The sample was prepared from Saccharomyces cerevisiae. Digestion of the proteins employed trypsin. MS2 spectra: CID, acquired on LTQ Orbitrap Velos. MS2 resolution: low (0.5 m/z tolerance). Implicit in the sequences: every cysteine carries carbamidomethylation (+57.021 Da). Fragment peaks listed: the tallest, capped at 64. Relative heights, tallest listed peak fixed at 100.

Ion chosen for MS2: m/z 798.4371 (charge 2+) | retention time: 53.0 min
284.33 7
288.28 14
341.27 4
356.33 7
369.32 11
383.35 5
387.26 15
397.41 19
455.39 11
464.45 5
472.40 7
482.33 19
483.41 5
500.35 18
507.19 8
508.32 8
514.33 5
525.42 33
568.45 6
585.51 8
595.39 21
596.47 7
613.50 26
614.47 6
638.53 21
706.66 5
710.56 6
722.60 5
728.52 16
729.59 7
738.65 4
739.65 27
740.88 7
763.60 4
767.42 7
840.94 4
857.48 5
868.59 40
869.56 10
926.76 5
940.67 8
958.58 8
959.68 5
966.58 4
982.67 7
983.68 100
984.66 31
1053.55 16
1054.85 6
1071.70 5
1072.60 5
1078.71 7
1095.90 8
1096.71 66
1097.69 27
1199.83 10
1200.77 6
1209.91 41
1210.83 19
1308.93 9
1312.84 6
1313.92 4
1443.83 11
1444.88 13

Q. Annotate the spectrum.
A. y2 +MK[+6.0201] (284.33), y3 +L (397.41), y4 +Q (525.42), y5 +L (638.53), y6 +T (739.65), y7 +E (868.59), y8 +D (983.68), y9 +L (1096.71), y10 +L (1209.91), y11 +V (1308.93), b3 +TGE (288.28), b4 +V (387.26), b5 +L (500.35), b6 +L (613.50), b7 +D (728.52), b8 +E (857.48), b9 +T (958.58), b10 +L (1071.70), b11 +Q (1199.83), b12 +L (1312.84), b13 +M (1443.83), y4-NH3 (508.32), y6-NH3 (722.60), y8-NH3 (966.58), y9-H2O (1078.71), b4-H2O (369.32), b5-H2O (482.33), b6-H2O (595.39), b9-H2O (940.67), a5 (472.40), a6 (585.51), b5-H2O iso1 (483.41), b6-H2O iso1 (596.47), b6 iso1 (614.47), b7 iso1 (729.59), y7 iso1 (869.56), b9 iso1 (959.68), y8 iso1 (984.66), y9 iso1 (1097.69), b11 iso1 (1200.77), y10 iso1 (1210.83), b12 iso1 (1313.92)

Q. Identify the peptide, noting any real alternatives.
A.
#1 TGEVLLDETLQLMK[+6.0201], confident

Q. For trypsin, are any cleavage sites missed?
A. Zero missed sites.

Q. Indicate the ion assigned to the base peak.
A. The signal at m/z 983.68 corresponds to y8, namely the last 8 residues (DETLQLMK), charge 1+.

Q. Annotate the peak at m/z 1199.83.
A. Assignment for m/z 1199.83: b11, i.e. the first 11 residues (TGEVLLDETLQ), charge 1+.

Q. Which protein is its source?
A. Vacuolar protein sorting-associated protein 74 (VPS74, Q06385), residues 136 to 149.